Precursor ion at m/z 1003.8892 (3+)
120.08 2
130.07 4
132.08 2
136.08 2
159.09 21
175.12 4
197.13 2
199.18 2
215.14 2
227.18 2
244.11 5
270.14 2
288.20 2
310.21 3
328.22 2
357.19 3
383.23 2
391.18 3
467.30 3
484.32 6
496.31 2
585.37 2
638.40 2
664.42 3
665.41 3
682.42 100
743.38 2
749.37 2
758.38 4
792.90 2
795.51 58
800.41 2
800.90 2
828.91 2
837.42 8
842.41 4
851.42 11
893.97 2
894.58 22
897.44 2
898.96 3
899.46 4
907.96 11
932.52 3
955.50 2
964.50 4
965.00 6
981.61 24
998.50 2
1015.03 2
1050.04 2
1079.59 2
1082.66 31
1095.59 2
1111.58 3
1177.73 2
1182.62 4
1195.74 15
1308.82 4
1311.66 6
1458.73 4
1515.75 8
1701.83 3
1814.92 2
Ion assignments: 175.12: y1, 288.20: y2, 484.32: y4, 585.37: y5, 682.42: y6, 795.51: y7, 894.58: y8, 981.61: y9, 1082.66: y10, 1195.74: y11, 1308.82: y12, 897.44: b8, 998.50: b9, 1111.58: b10, 1182.62: b11, 1311.66: b12, 1458.73: b13, 1515.75: b14, 758.38: b14++, 1701.83: b15, 851.42: b15++, 1814.92: b16, 907.96: b16++, 964.50: b17++, 1015.03: b18++, 467.30: y4-NH3, 664.42: y6-H2O, 1177.73: y11-H2O, 749.37: b14-H2O++, 842.41: b15-H2O++, 898.96: b16-H2O++, 955.50: b17-H2O++, 197.13: int PV, 199.18: int LL-CO, 215.14: int TL, 227.18: int LL, 244.11: int GW, 310.21: int VLP, 328.22: int LLT, 357.19: int GWL, 391.18: int FGW, 120.08: immonium F, 136.08: immonium Y, 159.09: immonium W, 899.46: b16-H2O++ 13C, 965.00: b17++ 13C
Leading candidate: TDYGPLLHTLAEFGWLLTSVLPTPVLR (confidence 99%)
Formula: C143H221N33O38
Theoretical neutral mass: 3008.6375 Da
Organism: Homo sapiens
Neutral mass: 3008.646 Da
Residues whose order the peaks leave open: T1-H8, P24-V25

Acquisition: The sample under study is from Homo sapiens. Digestion enzyme: trypsin. Fragmented using HCD.